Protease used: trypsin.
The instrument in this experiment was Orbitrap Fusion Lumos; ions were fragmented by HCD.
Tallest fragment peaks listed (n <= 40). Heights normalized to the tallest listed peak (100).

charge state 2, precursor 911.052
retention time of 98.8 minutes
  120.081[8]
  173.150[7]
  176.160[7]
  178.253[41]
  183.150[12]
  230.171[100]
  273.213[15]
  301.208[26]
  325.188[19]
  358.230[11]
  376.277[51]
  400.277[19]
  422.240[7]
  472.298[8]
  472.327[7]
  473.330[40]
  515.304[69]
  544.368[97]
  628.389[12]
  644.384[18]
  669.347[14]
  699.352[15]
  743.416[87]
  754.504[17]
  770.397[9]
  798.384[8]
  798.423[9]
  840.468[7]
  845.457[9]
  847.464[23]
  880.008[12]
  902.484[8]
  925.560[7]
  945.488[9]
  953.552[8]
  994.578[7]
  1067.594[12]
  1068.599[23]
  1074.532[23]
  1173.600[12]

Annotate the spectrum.
230.171 (tag ion) | 544.368 (y3) | 743.416 (b5) | 515.304 (b3) | 376.277 (y1) | 301.208 (b1) | 325.188 (PIN internal) | 400.277 (b2) | 754.504 (y5) | 273.213 (a1) | 628.389 (b4) | 1067.594 (b8) | 953.552 (b7) | 840.468 (b6) | 925.560 (a7) | 422.240 (PINP internal)

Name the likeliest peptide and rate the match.
(tmt)-AVDIDPINPIPAK(tmt) [secure, 99%]

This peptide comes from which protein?
TPR repeat-containing protein (Dhaf_4942, B8G0J9), residues 96 to 108.